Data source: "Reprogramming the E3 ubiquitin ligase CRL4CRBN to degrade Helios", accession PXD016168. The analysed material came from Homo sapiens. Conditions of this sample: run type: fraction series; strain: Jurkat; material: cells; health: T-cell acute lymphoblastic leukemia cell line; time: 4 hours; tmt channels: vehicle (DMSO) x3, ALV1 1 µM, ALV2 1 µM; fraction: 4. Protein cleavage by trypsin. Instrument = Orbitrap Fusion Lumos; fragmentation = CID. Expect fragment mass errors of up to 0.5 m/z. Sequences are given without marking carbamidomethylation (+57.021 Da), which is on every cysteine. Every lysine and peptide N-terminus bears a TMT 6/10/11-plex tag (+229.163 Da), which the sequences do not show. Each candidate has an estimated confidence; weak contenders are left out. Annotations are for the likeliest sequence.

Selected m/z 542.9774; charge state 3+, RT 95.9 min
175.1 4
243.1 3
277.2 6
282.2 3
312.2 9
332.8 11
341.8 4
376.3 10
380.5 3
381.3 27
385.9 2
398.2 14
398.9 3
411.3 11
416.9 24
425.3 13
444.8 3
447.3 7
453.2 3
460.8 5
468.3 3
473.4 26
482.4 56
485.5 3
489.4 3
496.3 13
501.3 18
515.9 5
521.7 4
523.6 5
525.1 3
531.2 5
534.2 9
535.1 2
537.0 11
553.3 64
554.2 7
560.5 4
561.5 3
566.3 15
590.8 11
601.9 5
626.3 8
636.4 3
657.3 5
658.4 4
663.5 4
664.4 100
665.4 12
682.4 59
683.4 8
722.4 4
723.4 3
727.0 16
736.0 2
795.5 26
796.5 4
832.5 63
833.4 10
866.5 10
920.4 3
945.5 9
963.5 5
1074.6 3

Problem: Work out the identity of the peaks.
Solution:
664.4  b4
553.3  y5
832.5  b6
682.4  y6
482.4  y9(2+)
381.3  b5(2+)
795.5  y7
416.9  b6(2+)
501.3  b3
727.0  b12(2+)
566.3  b9(2+)
398.2  y7(2+)
425.3  y3
496.3  y4
665.4  b4 isotope
537.0  parent-H2O(3+)
332.8  y6-H2O(2+) or b4(2+)
833.4  b6 isotope
376.3  y10(3+)
866.5  y8
312.2  y2
945.5  b7
683.4  y6 isotope
554.2  y5 isotope
277.2  y5(2+)
601.9  b10(2+)
963.5  y9
175.1  y1
341.8  y6(2+)
796.5  y7 isotope
636.4  a4
1074.6  b8

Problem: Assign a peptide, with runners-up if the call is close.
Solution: LSAYPALEGALHR - 0.99

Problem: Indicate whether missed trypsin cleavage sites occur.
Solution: There are none.